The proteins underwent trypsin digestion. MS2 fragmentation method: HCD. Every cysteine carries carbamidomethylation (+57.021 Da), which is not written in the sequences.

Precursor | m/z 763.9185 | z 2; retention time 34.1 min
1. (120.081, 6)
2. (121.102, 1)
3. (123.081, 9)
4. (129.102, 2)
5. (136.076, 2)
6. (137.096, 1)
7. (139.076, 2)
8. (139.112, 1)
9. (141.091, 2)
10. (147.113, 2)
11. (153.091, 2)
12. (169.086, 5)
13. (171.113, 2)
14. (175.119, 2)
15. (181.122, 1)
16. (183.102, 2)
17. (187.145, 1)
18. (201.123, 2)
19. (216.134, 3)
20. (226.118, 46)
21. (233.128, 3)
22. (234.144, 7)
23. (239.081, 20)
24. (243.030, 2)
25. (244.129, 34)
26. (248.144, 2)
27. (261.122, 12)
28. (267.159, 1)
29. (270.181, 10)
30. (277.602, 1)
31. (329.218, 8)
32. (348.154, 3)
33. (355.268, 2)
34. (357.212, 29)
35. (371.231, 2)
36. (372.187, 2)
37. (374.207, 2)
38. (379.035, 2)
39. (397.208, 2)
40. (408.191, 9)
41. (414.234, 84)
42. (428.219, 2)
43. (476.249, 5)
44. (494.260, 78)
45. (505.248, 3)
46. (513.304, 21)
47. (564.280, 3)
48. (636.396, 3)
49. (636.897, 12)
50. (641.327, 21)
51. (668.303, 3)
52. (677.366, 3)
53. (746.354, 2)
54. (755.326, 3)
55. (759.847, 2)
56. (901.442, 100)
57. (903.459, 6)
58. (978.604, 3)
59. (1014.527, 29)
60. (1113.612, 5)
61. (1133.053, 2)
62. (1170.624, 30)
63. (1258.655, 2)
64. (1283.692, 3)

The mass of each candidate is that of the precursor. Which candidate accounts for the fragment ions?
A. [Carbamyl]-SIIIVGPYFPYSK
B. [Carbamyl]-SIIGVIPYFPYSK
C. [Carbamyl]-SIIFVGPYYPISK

[Carbamyl]-SIIGVIPYFPYSK, labeled B. Matched b and y ion counts: 10 for A, 13 for B and 6 for C.

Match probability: 0.99
Ions assigned: {"120.081": "immonium F", "129.102": "y1-18", "136.076": "immonium Y", "147.113": "y1", "171.113": "int IG", "216.134": "a2", "226.118": "b2-18", "233.128": "int PY-28", "234.144": "y2", "244.129": "b2", "261.122": "int PY", "270.181": "int IGV", "329.218": "a3", "348.154": "int PYS", "357.212": "b3", "374.207": "int IPY", "397.208": "y3", "408.191": "int PYF", "414.234": "b4", "476.249": "y4-18", "494.260": "y4", "513.304": "b5", "641.327": "y5", "668.303": "int PYFPY", "901.442": "y7", "1014.527": "y8", "1170.624": "y10", "1283.692": "y11"}